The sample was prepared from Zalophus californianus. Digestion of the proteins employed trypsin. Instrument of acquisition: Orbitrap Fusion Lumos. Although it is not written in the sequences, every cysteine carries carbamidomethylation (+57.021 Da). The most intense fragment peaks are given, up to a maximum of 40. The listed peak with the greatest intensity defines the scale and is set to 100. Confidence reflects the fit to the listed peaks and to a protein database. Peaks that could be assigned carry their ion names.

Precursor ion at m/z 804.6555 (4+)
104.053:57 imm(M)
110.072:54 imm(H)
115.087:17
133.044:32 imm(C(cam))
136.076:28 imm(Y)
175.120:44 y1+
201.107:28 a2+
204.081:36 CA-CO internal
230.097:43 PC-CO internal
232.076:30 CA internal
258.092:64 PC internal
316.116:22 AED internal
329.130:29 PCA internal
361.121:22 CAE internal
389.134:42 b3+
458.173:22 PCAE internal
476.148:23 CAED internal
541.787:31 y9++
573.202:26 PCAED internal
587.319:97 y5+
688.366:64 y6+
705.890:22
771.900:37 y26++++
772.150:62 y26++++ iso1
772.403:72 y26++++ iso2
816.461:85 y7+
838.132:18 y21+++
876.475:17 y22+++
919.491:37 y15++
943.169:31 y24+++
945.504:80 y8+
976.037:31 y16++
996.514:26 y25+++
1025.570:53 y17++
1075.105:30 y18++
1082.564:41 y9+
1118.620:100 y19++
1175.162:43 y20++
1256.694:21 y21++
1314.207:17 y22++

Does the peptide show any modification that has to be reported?
No, nothing to report.

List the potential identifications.
MPCAEDYLSVVLNRLCVLHEKTPVSER [0.99]